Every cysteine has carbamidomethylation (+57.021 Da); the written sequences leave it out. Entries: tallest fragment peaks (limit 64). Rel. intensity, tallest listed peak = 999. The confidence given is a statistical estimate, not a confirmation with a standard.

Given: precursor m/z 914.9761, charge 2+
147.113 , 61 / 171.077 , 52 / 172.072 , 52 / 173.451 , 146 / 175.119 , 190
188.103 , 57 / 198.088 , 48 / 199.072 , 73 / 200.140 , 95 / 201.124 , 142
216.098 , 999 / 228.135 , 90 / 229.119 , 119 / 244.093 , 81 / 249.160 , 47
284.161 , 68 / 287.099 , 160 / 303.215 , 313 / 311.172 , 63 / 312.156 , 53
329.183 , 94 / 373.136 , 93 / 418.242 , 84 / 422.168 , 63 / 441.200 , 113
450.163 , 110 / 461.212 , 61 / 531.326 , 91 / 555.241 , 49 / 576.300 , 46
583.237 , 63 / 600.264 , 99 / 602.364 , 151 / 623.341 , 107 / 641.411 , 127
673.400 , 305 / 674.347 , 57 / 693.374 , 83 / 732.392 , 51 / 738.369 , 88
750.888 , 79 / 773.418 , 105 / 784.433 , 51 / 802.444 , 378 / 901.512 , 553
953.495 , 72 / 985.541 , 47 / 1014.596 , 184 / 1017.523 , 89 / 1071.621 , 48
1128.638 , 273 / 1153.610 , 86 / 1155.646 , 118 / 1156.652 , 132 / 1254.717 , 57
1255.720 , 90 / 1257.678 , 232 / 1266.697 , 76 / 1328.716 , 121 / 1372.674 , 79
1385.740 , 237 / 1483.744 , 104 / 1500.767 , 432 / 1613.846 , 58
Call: DGNYIISISKDSEFLK
Confidence in the match: 90%
Calculated mass: 1827.9254 Da
Source protein: Lipoprotein (HMPREF0397_0888, D5RCF3)
Protein positions: 154-169
Measured neutral mass: 1827.938 Da
What each peak is: 147.11 is y1, 287.10 is b3, 422.17 is a4, 450.16 is b4, 623.34 is y5, 738.37 is y6, 953.50 is y8, 1153.61 is y10, 1266.70 is y11
Another precursor seems to contribute: TNINGAENIVEAAIDRK (2+), giving 216.10 is b2, 303.22 is y2, 329.18 is b3, 418.24 is y3, 531.33 is y4, 602.36 is y5, 673.40 is y6, 802.44 is y7, 901.51 is y8, 1014.60 is y9, 1128.64 is y10, 1257.68 is y11, 1328.72 is y12, 1385.74 is y13

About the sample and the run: Species sampled: Fusobacterium nucleatum subsp. nucleatum ATCC 23726. Experimental condition: strain: ATCC 23726; material: cells; genome: NZ_CP028109.1. Proteolysis: trypsin. Spectra from Orbitrap Fusion, fragmentation method HCD.